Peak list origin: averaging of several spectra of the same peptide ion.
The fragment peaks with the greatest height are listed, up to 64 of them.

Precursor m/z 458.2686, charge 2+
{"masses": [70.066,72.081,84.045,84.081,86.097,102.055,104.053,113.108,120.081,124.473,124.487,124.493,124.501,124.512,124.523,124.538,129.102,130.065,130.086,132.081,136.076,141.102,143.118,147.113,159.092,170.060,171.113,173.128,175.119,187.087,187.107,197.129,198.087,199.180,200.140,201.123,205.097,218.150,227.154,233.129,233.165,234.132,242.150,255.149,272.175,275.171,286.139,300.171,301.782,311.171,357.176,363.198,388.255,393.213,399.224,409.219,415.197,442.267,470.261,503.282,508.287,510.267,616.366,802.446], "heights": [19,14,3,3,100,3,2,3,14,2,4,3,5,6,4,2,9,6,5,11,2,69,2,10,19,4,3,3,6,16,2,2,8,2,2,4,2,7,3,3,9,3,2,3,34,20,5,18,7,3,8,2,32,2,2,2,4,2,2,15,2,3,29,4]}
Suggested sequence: LWIDIGAK, near certain
Molecular formula: C44H70N10O11
Theoretical neutral mass: 914.5226 Da
Organism: Escherichia coli
Ion assignments:
Imm-L/I	86.097
a2	272.175
y4	388.255
y6	616.366
y3	275.171
Imm-W	159.092
b2	300.171
y5	503.282
y1	147.113
y1-H2O	129.102
int. DIGA	357.176
y2	218.150
y1-NH3	130.086
int. DIG	286.139
y7	802.446
y2-NH3	201.123
int. WID	415.197
Imm-K-NH3	84.081
b4-H2O	510.267
int. IG	171.113
y7-NH3²⁺	393.213
int. IGA	242.150
int. IG-CO	143.118
int. IDIG	399.224
y2-H2O	200.140

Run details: Sample origin: Escherichia coli. The data were collected using HCD fragmentation.